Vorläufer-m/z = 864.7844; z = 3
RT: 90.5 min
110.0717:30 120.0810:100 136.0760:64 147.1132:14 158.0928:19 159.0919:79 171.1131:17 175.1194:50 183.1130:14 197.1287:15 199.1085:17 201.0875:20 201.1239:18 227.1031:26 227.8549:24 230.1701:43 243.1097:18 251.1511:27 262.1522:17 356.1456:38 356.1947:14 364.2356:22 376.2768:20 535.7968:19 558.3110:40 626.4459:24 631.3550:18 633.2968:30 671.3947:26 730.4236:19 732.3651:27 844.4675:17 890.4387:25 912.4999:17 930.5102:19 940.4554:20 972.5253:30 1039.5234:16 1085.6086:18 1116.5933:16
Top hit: LHLFADDQVPEEILQNVTNQIR
Assignment confidence: 90%
Not ruled out: n/a
Mods: none; Precursor mass error: -1.2 ppm; Intensity explained: 40%; Cleavages seen: 10 of 21; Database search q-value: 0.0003; Protein: Large ribosomal subunit protein uL13m (mRpL13, Q9VJ38); Position in protein: 124-145; Organism: Drosophila melanogaster; Observed mass: 2591.331 Da
Fragment matches:
- F immonium, 120.0810
- y1+, 175.1194
- int PEE, 356.1456
- y8+, 972.5253
- H immonium, 110.0717
- b2+, 251.1511
- b3+, 364.2356
- b8+, 940.4554
- y1-NH3+, 158.0928
- y6+, 730.4236
- y5+, 631.3550
- y9+, 1085.6086
- y7+, 844.4675
- b9+, 1039.5234
- int LQN, 356.1947

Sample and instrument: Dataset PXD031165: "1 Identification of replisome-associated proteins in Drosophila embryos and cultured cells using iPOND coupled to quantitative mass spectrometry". Species sampled: Drosophila melanogaster. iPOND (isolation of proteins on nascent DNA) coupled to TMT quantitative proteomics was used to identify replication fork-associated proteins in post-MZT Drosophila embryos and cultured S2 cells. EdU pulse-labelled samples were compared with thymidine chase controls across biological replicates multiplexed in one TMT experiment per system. The enzyme used for digestion was trypsin. Fragmentation = HCD.